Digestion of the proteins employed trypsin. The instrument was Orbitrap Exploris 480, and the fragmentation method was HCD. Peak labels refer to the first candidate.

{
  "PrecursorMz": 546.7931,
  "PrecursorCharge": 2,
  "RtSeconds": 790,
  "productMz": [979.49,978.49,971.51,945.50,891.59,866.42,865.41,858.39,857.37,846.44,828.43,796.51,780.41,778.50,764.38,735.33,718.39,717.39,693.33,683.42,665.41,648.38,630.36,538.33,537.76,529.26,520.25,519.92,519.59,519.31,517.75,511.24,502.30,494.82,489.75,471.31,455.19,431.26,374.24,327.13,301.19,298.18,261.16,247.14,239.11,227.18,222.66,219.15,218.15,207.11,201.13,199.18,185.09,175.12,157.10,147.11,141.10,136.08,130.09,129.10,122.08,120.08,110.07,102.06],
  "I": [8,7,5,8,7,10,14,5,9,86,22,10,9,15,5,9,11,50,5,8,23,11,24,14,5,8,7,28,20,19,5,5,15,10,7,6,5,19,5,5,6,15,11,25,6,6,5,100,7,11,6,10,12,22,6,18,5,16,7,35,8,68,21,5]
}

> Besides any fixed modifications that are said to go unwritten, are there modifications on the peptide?
No.

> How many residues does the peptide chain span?
It contains 12 residues.

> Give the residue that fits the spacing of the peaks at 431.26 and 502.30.
A difference of 71.04 is observed; it matches alanine (A), residue mass 71.04.

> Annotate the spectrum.
y1 +K 147.11 | y3 +GG 261.16 | y4 +L 374.24 | y5 +G 431.26 | y6 +A 502.30 | y8 +GA 630.36 | y9 +S 717.39 | y10 +E 846.44 | y11 +V 945.50 | b2 +FV 247.14 | y1-H2O 129.10 | y1-NH3 130.09 | y10-H2O 828.43 | a2 219.15 | E immonium 102.06 | F immonium 120.08

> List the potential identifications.
FVESGAAGLGGK
Certainty: 0.99